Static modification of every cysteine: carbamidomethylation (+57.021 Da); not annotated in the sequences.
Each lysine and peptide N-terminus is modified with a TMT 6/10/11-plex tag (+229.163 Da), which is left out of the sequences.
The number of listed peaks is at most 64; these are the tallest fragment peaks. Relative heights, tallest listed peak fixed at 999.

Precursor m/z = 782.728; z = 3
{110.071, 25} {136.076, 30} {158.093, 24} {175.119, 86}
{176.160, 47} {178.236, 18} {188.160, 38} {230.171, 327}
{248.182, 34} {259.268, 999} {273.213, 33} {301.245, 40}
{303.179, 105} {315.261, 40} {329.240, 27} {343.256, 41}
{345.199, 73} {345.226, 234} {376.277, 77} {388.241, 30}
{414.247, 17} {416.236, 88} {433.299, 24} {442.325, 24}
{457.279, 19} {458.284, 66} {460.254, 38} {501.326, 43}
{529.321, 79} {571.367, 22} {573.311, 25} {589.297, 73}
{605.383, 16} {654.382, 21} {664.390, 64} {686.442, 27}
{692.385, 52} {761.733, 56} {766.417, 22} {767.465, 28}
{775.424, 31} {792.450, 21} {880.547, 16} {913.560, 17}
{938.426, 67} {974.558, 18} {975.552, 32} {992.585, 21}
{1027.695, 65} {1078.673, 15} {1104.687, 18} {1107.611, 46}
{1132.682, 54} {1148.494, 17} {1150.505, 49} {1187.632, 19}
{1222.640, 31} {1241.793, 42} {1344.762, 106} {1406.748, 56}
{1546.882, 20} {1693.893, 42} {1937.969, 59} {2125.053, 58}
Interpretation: DAIYM[+15.9949]KPDFSDEDGIR
Certainty: 0.99
Molecular formula: C97[13C]8H162N22[15N]2O34S | Backbone bonds with an ion: 10 of 15 | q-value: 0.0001 | Protein: Uncharacterized ABC transporter ATP-binding protein YkpA (ykpA, O31716) | Species: Bacillus subtilis | Observed mass: 2345.162 Da
Peak identities:
Y immonium	136.076
y1-17	158.093
y1	175.119
intact tag	230.171
b1	345.199
y3	345.226
a2	388.241
b2	416.236
y4	460.254
a3	501.326
b3	529.321
y5	589.297
a4	664.390
b4	692.385
b5-64	775.424
y8	938.426
b6-64	1132.682
y10	1150.505
b8-64	1344.762
b11-64	1693.893
b13-64	1937.969

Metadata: The material is from Bacillus subtilis PY79. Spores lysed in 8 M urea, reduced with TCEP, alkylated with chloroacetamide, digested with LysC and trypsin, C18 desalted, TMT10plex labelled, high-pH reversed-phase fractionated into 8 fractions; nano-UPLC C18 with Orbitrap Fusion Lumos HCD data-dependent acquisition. Protease used: trypsin.